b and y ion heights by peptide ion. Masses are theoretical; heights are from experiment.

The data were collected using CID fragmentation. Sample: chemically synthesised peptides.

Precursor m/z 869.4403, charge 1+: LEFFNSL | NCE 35
756.3563,90 y6
738.3457,1000 b6
651.3137,680 b5
627.3137,940 y5
537.2708,320 b4
480.2453,210 y4
390.2024,280 b3
333.1768,90 y3
243.1339,10 b2

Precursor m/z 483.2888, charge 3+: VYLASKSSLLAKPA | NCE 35
949.5353,30 b9
836.4512,20 b8
786.4720,10 y8
749.4192,10 b7
699.4399,20 y7
679.9058,50 b13++
674.8954,130 y13++
662.3872,10 b6
631.3793,50 b12++
612.4079,20 y6
593.3637,1000 y12++
567.3319,20 b11++
536.8217,280 y11++
534.2922,20 b5
531.8134,80 b10++
501.3031,130 y10++
499.3239,100 y5
475.2713,40 b9++
457.7871,30 y9++
447.2602,110 b4
393.7396,70 y8++
386.2398,150 y4
376.2231,80 b3
375.2133,20 b7++
350.2236,10 y7++
315.2027,20 y3
306.7076,20 y6++
263.1390,200 b2
250.1656,30 y5++
187.1077,70 y2

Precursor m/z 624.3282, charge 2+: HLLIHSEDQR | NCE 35
1110.5902,50 y9
1073.5375,20 b9
997.5061,710 y8
945.4789,1000 b8
884.4221,380 y7
830.4519,40 b7
771.3380,480 y6
701.4093,20 b6
634.2791,150 y5
614.3773,180 b5
555.7988,190 y9++
547.2471,50 y4
499.2567,40 y8++
477.3184,220 b4
442.7147,20 y7++
418.2045,30 y3
386.1726,20 y6++
364.2343,150 b3
303.1775,730 y2
251.1503,350 b2